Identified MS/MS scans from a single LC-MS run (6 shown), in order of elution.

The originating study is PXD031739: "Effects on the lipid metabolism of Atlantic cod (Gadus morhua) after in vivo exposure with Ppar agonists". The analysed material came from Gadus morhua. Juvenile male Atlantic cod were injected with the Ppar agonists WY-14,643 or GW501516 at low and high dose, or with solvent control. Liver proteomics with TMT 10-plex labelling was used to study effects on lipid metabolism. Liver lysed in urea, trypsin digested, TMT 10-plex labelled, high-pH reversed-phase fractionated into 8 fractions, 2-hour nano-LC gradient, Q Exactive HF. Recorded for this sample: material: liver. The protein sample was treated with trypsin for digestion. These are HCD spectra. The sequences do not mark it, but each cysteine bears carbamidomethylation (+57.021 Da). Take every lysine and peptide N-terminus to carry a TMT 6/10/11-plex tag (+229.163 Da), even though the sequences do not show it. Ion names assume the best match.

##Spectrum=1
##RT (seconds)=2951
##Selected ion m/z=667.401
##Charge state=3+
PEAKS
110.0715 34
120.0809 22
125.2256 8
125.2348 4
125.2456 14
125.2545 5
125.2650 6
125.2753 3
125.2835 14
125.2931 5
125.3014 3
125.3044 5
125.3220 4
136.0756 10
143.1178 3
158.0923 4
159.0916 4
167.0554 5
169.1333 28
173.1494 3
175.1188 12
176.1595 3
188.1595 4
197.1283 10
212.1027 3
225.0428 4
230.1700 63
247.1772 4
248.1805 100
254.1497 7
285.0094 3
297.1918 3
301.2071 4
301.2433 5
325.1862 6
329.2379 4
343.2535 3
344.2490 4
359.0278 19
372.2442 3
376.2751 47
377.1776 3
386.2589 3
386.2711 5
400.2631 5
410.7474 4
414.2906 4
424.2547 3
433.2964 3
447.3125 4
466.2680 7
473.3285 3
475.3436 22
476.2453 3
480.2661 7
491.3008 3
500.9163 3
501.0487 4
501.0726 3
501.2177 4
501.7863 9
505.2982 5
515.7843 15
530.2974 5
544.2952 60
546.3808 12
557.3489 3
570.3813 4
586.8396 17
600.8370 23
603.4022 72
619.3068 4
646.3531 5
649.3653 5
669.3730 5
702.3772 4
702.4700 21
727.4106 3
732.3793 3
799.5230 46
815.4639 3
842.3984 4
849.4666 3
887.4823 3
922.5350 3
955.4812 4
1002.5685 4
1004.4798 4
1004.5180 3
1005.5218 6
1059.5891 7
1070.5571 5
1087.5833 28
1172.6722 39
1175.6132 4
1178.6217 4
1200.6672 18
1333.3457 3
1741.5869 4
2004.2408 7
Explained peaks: imm(F) = 120.0809; intact tag = 230.1700; internal PVG = 254.1497; b3-H2O²⁺ = 297.1918; internal PVGA = 325.1862; y1 = 376.2751; b1 = 386.2711; y6²⁺ = 400.2631; internal PVGAV = 424.2547; y2 = 475.3436; b6²⁺ = 480.2661; b7²⁺ = 515.7843; b8²⁺ = 544.2952; y3 = 546.3808; b9²⁺ = 600.8370; y4 = 603.4022; b10²⁺ = 649.3653; y5 = 702.4700; b12²⁺ = 727.4106; y6 = 799.5230; a8 = 1059.5891; b8-NH3 = 1070.5571; b8 = 1087.5833; a9 = 1172.6722; b9 = 1200.6672
Call: RPQFNSAGLPVGAVK isolated at M+1 [0.99]
PTMs: only the fixed ones
Organism: Gadus morhua
Residues whose order the peaks leave open: P2-S6

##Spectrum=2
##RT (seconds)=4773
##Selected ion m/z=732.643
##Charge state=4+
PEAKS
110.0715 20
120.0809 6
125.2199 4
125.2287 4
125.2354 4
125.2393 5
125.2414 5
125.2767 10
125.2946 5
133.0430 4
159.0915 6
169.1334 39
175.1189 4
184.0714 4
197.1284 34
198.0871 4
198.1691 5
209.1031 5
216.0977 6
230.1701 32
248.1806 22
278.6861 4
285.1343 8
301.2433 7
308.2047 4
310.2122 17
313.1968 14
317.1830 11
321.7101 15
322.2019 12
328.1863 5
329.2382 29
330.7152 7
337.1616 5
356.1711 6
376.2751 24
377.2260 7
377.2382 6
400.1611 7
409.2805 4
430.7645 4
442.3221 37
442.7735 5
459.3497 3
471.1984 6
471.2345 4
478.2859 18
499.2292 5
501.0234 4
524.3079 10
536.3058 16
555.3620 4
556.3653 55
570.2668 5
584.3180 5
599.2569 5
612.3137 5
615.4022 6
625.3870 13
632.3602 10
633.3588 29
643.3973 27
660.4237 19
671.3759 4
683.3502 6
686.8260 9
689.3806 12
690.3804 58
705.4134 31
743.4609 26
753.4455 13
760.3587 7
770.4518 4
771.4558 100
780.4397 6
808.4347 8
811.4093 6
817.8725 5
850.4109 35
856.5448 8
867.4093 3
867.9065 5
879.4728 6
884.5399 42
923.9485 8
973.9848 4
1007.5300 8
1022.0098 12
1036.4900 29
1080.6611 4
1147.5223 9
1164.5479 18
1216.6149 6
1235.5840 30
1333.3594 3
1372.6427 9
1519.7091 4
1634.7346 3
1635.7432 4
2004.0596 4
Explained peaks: imm(H) = 110.0715; imm(F) = 120.0809; imm(C(cam)) = 133.0430; imm(W) = 159.0915; internal PV-CO = 169.1334; internal PV = 197.1284; internal SQ-H2O = 198.0871; internal HA = 209.1031; internal SQ = 216.0977; intact tag = 230.1701; internal FH = 285.1343; a1 = 301.2433; internal LPV = 310.2122; y3²⁺ = 317.1830; internal LVD = 328.1863; b1 = 329.2382; internal HAQ = 337.1616; internal FHA = 356.1711; y1 = 376.2751; internal DFH = 400.1611; internal PVLV = 409.2805; b2 = 442.3221; internal DFHA = 471.1984; internal VDFH = 499.2292; internal PVLVD = 524.3079; y2 = 536.3058; b3 = 556.3653; a4 = 615.4022; b4-H2O = 625.3870; y3 = 633.3588; b4 = 643.3973; internal PVLVDF = 671.3759; y9²⁺ = 686.8260; y4 = 690.3804; a5 = 743.4609; b5-H2O = 753.4455; y10²⁺ = 760.3587; b5 = 771.4558; y11²⁺ = 817.8725; y5 = 850.4109; a6 = 856.5448; y12²⁺ = 867.4093; y12²⁺ 13C = 867.9065; b6 = 884.5399; y13²⁺ = 923.9485; y15²⁺ = 1022.0098; y6 = 1036.4900; b8 = 1080.6611; y7-NH3 = 1147.5223; y7 = 1164.5479; y8 = 1235.5840; y9 = 1372.6427; y10 = 1519.7091; y11 = 1634.7346; y11 13C = 1635.7432
Call: VINSQLPVLVDFHAQWCGPCK isolated at M+1 [0.99]
PTMs: only the fixed ones
Organism: Gadus morhua
Residues whose order the peaks leave open: P7-V8

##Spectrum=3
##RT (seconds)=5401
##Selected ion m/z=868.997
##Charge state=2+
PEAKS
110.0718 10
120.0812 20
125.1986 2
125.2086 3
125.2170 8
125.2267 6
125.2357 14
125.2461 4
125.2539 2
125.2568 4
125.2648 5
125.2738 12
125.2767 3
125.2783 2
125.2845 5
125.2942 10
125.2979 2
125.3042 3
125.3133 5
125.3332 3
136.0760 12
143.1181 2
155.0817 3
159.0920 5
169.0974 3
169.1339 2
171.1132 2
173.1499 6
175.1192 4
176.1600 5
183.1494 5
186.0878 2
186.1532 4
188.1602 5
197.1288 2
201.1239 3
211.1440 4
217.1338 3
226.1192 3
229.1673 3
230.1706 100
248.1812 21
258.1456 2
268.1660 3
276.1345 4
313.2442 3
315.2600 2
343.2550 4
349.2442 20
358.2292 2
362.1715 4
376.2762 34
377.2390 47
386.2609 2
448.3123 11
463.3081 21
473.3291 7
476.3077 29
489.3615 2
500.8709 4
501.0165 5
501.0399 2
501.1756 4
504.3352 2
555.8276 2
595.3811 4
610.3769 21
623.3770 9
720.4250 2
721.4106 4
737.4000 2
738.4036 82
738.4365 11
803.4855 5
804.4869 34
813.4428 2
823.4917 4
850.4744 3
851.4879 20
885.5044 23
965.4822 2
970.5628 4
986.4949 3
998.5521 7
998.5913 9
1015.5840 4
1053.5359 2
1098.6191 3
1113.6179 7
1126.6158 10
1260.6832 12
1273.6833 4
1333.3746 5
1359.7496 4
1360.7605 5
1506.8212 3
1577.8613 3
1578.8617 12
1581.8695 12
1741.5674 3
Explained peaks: imm(F) = 120.0812; intact tag = 230.1706; internal FQ = 276.1345; a1 = 349.2442; internal VFD = 362.1715; y1 = 376.2762; b1 = 377.2390; a2 = 448.3123; y2 = 463.3081; b2 = 476.3077; a3 = 595.3811; y3 = 610.3769; b3 = 623.3770; y4-H2O = 720.4250; y4-NH3 = 721.4106; b4 = 738.4036; y4 = 738.4365; a5 = 823.4917; b5 = 851.4879; y5 = 885.5044; a6 = 970.5628; b6 = 998.5521; y6 = 998.5913; a7 = 1098.6191; y7 = 1113.6179; b7 = 1126.6158; y8 = 1260.6832; b8 = 1273.6833; y9 = 1359.7496; y9 13C = 1360.7605
Call: FVFDIFQFSK isolated at M+1 [0.99]
PTMs: only the fixed ones
Organism: Gadus morhua
Residues whose order the peaks leave open: none

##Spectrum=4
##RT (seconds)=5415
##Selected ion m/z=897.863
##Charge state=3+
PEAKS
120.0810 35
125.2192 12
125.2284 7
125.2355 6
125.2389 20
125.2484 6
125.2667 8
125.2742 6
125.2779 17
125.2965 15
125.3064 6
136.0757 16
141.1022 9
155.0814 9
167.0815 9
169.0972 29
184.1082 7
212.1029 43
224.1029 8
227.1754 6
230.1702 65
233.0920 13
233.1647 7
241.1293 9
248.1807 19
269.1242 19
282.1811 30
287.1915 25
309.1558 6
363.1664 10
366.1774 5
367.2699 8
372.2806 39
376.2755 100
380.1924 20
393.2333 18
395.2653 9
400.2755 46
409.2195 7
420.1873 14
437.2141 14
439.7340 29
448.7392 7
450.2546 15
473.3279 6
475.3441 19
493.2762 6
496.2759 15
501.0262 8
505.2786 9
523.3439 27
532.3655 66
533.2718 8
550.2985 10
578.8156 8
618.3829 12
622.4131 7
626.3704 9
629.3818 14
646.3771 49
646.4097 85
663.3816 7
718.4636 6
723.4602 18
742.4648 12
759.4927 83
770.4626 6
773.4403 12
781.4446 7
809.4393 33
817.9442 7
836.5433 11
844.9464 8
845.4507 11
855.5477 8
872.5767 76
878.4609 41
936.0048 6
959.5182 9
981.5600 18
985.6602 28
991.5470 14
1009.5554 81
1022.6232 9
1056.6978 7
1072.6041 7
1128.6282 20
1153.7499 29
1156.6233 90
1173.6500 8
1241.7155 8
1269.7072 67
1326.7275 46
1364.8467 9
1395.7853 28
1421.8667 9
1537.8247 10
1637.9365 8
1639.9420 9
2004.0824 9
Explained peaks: imm(F) = 120.0810; imm(Y) = 136.0757; internal PA-CO = 141.1022; internal GP = 155.0814; internal PA = 169.0972; internal PN-CO = 184.1082; internal PN = 212.1029; internal II = 227.1754; intact tag = 230.1702; internal GPN = 269.1242; internal PAI = 282.1811; internal PNP = 309.1558; internal GPNP = 366.1774; y1 = 376.2755; internal PNPA = 380.1924; b1 = 393.2333; internal PAII = 395.2653; b2 = 450.2546; y2 = 475.3441; internal PNPAI = 493.2762; y3 = 532.3655; a4 = 618.3829; y4-NH3 = 629.3818; b4 = 646.3771; y4 = 646.4097; y5-NH3 = 742.4648; y5 = 759.4927; a5 = 781.4446; b5 = 809.4393; y6-NH3 = 855.5477; y6 = 872.5767; b6-H2O = 878.4609; a7 = 981.5600; y7 = 985.6602; b7-H2O = 991.5470; b7 = 1009.5554; y8 = 1056.6978; a8 = 1128.6282; y9 = 1153.7499; b8 = 1156.6233; a9 = 1241.7155; b9 = 1269.7072; b10 = 1326.7275; y11 = 1364.8467; y12 = 1421.8667; b12 = 1537.8247
Call: YGPVYSLFIGPNPAIILNGVK isolated at M+1 [0.99]
PTMs: only the fixed ones
Residues whose order the peaks leave open: P3-V4, S6-L7, P11-N12

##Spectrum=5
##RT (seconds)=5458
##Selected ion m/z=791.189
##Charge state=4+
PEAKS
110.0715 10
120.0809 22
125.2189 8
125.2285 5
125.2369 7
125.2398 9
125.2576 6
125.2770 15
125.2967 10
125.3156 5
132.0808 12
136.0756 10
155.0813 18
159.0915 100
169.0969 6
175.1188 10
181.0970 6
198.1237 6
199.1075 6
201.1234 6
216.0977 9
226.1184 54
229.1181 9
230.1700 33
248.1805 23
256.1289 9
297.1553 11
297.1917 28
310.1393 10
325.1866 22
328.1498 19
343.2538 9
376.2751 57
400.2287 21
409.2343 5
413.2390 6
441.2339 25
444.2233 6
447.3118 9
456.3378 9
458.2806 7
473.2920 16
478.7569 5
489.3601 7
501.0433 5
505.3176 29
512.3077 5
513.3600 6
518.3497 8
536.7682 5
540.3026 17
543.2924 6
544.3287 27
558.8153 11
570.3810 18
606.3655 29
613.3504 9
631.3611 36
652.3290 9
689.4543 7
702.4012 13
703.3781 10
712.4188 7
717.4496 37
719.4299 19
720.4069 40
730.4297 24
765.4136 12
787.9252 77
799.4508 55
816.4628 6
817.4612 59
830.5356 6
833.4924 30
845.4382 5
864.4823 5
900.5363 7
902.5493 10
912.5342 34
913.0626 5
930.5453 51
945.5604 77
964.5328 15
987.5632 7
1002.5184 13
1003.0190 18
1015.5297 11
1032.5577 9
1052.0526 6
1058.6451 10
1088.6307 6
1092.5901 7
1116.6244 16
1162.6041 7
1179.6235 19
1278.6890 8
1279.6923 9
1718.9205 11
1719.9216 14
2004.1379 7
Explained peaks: internal PG = 155.0813; imm(W) = 159.0915; internal PT-H2O = 181.0970; internal PT = 199.1075; internal SL = 201.1234; internal SQ = 216.0977; internal PGA = 226.1184; intact tag = 230.1700; internal PTE-H2O = 310.1393; internal PGAV = 325.1866; internal PTE = 328.1498; y1 = 376.2751; internal PTEL = 441.2339; b3 = 473.2920; y2 = 505.3176; internal PTELV = 540.3026; b4 = 544.3287; y3 = 606.3655; b5-H2O = 613.3504; b5 = 631.3611; y4-H2O = 702.4012; y4-NH3 = 703.3781; b6-H2O = 712.4188; y4 = 720.4069; b6 = 730.4297; b7-H2O = 799.4508; y5-NH3 = 816.4628; b7 = 817.4612; y5 = 833.4924; a8 = 902.5493; b8-H2O = 912.5342; b8 = 930.5453; y6 = 964.5328; a9 = 1088.6307; y7 = 1092.5901; b9 = 1116.6244; y8-NH3 = 1162.6041; y8 = 1179.6235; y9 = 1278.6890; y9 13C = 1279.6923; y13 = 1718.9205; y13 13C = 1719.9216
Call: SGVASVSLWPGAVPTELVSQMLNTEK isolated at M+3 [0.99]
PTMs: only the fixed ones
Organism: Gadus morhua
Residues whose order the peaks leave open: S1-V3, P10-V13, P14-L17

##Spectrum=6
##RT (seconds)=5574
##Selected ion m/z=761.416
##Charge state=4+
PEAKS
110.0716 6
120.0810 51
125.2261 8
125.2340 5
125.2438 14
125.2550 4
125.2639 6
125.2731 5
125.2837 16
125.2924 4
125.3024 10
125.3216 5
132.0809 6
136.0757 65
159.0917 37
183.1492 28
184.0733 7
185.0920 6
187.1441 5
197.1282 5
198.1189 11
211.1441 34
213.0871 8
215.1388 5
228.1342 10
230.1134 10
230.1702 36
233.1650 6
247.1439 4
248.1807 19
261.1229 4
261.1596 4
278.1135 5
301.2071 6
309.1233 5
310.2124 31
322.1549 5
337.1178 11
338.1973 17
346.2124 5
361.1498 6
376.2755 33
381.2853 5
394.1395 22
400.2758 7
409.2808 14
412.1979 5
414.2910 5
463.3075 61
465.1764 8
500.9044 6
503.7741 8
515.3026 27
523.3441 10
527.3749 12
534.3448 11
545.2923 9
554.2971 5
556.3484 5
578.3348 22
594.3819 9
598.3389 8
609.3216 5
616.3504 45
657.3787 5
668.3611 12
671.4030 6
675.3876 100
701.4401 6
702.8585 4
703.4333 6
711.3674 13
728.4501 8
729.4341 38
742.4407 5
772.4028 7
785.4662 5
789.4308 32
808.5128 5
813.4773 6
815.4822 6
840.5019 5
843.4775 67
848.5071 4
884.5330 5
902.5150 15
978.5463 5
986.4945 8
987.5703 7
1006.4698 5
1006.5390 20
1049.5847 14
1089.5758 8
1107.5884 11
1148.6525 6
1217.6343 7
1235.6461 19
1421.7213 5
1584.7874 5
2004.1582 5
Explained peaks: imm(F) = 120.0810; imm(Y) = 136.0757; imm(W) = 159.0917; internal PI-CO = 183.1492; internal PD-CO = 185.0920; internal TL-CO = 187.1441; internal TL-H2O = 197.1282; internal PI = 211.1441; internal PD = 213.0871; internal TL = 215.1388; internal LN = 228.1342; internal TQ = 230.1134; intact tag = 230.1702; internal FL-CO = 233.1650; internal VF = 247.1439; internal YP = 261.1229; internal FL = 261.1596; internal NY = 278.1135; b1 = 301.2071; internal PIV = 310.2124; y4²⁺ = 338.1973; internal VVF = 346.2124; y1 = 376.2755; b2 = 400.2758; internal PIVV = 409.2808; y2 = 463.3075; b3 = 515.3026; internal PIVVF = 556.3484; y3 = 578.3348; b4-H2O = 598.3389; b4 = 616.3504; y4-H2O = 657.3787; y4 = 675.3876; a5 = 701.4401; b5 = 729.4341; y5-NH3 = 772.4028; y5 = 789.4308; a6 = 815.4822; b6 = 843.4775; y6 = 902.5150; a7 = 978.5463; b7 = 1006.5390; y7 = 1049.5847; b8-H2O = 1089.5758; b8 = 1107.5884; y8 = 1148.6525; b9-H2O = 1217.6343; b9 = 1235.6461; b10 = 1421.7213; b11 = 1584.7874
Call: AVDTLNYTQWYPIVVFLNPDSK isolated at M+1 [0.99]
PTMs: only the fixed ones
Organism: Gadus morhua
Residues whose order the peaks leave open: P12-V14